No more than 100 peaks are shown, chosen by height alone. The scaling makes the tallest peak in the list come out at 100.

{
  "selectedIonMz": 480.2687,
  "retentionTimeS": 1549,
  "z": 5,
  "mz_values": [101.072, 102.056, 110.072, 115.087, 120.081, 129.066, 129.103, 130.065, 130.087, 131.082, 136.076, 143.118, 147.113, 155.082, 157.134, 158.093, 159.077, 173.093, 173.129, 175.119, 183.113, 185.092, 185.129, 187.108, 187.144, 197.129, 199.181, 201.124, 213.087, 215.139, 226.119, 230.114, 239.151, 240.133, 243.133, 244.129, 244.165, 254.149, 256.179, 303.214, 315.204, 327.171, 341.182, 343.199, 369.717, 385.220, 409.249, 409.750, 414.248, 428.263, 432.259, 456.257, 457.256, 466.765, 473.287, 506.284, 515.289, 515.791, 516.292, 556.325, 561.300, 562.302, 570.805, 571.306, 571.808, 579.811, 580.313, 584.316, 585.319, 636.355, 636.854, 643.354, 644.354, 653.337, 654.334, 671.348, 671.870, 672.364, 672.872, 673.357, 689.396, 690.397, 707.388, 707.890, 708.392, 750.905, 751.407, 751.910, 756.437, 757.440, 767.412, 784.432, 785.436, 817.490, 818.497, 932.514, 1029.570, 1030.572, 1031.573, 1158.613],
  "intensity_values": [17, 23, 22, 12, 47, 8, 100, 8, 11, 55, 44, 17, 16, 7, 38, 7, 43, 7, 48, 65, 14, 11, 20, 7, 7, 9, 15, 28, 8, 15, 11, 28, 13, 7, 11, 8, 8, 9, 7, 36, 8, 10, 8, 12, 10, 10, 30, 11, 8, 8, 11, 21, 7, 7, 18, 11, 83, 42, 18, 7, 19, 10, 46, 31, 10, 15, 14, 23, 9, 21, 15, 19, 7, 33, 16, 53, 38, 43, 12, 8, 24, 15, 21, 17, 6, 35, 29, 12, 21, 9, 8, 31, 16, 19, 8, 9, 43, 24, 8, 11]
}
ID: VREAQSLISAAIEPDKKEEKR
Confidence: 0.99
PTMs: none | Molecular formula: C102H177N31O35 | Mass error: +2.0 ppm | Share of listed intensity explained: 80% | From protein: Serine/arginine-rich splicing factor 11 (SRSF11, Q05519) | Position in protein: 226-246 | Organism: Homo sapiens | Precursor neutral mass: 2396.307 Da
Matched peaks: 175.12 -> y1 +R, 303.21 -> y2 +K, 432.26 -> y3 +E, 561.30 -> y4 +E, 689.40 -> y5 +K, 817.49 -> y6 +K, 409.25 -> y6 2+, 932.51 -> y7 +D, 466.77 -> y7 2+, 1029.57 -> y8 +P, 515.29 -> y8 2+, 1158.61 -> y9 +E, 579.81 -> y9 2+, 636.36 -> y10 2+ +I, 671.87 -> y11 2+ +A, 707.39 -> y12 2+ +A, 750.91 -> y13 2+ +S, 256.18 -> b2 +VR, 385.22 -> b3 +E, 456.26 -> b4 +A, 584.32 -> b5 +Q, 671.35 -> b6 +S, 784.43 -> b7 +L, 158.09 -> y1-NH3, 414.25 -> y3-H2O, 672.36 -> y5-NH3, 506.28 -> y8-H2O 2+, 570.81 -> y9-H2O 2+, 239.15 -> b2-NH3, 120.08 -> b2-NH3 2+, 653.34 -> b6-H2O, 327.17 -> b6-H2O 2+, 767.41 -> b7-NH3, 428.26 -> a4, 556.33 -> a5, 643.35 -> a6, 756.44 -> a7, 131.08 -> internal SA-CO, 157.13 -> internal AI-CO, 159.08 -> internal SA, 173.13 -> internal SL-CO, 183.11 -> internal SL-H2O, 185.09 -> internal PD-CO, 185.13 -> internal AI, 201.12 -> internal SL, 213.09 -> internal PD, 215.14 -> internal IE-CO, 230.11 -> internal SAA, 243.13 -> internal IE, 244.13 -> internal DK, 341.18 -> internal PDK, 343.20 -> internal ISAA, 101.07 -> Imm-Q, 102.06 -> Imm-E, 409.75 -> y6 2+ 13C, 457.26 -> b4 13C, 515.79 -> y8 2+ 13C, 516.29 -> y8 2+ 13C2, 562.30 -> y4 13C, 571.31 -> y9-H2O 2+ 13C, 571.81 -> y9-H2O 2+ 13C2, 580.31 -> y9 2+ 13C, 585.32 -> b5 13C, 636.85 -> y10 2+ 13C, 644.35 -> a6 13C, 690.40 -> y5 13C, 707.89 -> y12 2+ 13C, 708.39 -> y12 2+ 13C2, 751.41 -> y13 2+ 13C, 751.91 -> y13 2+ 13C2, 757.44 -> a7 13C, 785.44 -> b7 13C, 818.50 -> y6 13C, 1030.57 -> y8 13C, 1031.57 -> y8 13C2

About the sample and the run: Derived from Homo sapiens. Conditions of this sample: material: peripheral blood mononuclear cells; treatment: untreated control; extract: nuclear proteins; method: Q Exactive LC-MS/MS. Digestion enzyme: trypsin. These are HCD spectra.